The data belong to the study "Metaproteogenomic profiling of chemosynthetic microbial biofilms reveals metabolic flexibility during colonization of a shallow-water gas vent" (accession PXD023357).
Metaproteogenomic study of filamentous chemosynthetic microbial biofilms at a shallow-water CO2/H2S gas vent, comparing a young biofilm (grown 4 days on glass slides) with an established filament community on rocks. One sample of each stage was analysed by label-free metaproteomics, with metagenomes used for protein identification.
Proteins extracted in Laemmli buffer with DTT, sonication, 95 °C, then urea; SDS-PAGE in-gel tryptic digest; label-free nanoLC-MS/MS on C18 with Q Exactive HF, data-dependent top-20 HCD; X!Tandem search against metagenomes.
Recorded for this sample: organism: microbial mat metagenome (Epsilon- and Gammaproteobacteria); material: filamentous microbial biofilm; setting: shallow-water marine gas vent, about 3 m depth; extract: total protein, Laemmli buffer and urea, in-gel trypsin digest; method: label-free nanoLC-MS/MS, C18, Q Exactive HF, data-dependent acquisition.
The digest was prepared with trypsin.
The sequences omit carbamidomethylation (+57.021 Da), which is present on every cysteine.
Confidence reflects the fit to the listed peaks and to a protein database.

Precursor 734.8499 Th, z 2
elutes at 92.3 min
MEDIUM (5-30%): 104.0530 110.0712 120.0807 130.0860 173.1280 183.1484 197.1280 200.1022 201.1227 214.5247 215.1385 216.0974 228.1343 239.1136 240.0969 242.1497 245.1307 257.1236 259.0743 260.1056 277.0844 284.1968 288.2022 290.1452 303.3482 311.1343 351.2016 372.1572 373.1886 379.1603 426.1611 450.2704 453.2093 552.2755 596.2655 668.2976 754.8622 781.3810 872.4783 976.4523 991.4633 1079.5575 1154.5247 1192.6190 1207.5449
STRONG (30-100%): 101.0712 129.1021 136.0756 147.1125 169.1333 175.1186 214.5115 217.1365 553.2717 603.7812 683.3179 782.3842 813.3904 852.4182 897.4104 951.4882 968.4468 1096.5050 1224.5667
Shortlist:
1. LMQQADVMVYDR (99%)
Modifications: none
Formula: C62H101N17O20S2
Calculated mass: 1467.6850 Da
Precursor error: +0.2 ppm
Matched intensity: 49%
Bonds covered: 10 of 11
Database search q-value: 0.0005
Measured neutral mass: 1467.685 Da
Fragment assignments: immonium Q = 101.0712, immonium M = 104.0530, immonium Y = 136.0756, y(1)+ = 175.1186, int(QA) = 200.1022, a(2)+ = 217.1365, b(2)+ = 245.1307, int(QQ) = 257.1236, int(MQ) = 260.1056, y(2)+ = 290.1452, b(3)+ = 373.1886, y(3)+ = 453.2093, y(4)+ = 552.2755, y(10)-H2O++ = 603.7812, y(5)+ = 683.3179, y(6)+ = 782.3842, y(7)+ = 897.4104, y(8)+ = 968.4468, y(9)+ = 1096.5050, y(10)-NH3+ = 1207.5449, y(10)+ = 1224.5667